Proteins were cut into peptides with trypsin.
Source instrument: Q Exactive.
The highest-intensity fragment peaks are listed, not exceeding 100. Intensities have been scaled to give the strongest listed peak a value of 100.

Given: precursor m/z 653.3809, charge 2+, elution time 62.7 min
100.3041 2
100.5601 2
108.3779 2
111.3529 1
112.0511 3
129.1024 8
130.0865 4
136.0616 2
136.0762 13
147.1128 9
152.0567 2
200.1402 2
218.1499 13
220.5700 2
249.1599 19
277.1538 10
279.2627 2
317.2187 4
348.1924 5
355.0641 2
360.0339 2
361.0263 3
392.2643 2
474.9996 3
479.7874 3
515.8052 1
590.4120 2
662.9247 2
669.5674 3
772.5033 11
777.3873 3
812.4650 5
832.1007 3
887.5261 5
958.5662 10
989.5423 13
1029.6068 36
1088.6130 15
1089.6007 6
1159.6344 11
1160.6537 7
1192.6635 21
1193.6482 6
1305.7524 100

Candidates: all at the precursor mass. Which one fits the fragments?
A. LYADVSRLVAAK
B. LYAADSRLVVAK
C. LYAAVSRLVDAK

B: LYAADSRLVVAK. The b and y ions that match come to 10 for A, 15 for B and 11 for C.

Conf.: firm, 99%
Matched peaks: 129.1024 y1-18, 130.0865 y1-17, 136.0762 Imm-Y, 147.1128 y1, 200.1402 y2-18, 218.1499 y2, 249.1599 a2, 277.1538 b2, 317.2187 y3, 348.1924 b3, 479.7874 y9^2, 772.5033 y7, 777.3873 b7, 887.5261 y8, 958.5662 y9, 989.5423 b9, 1029.6068 y10, 1088.6130 b10, 1159.6344 b11, 1192.6635 y11, 1305.7524 precursor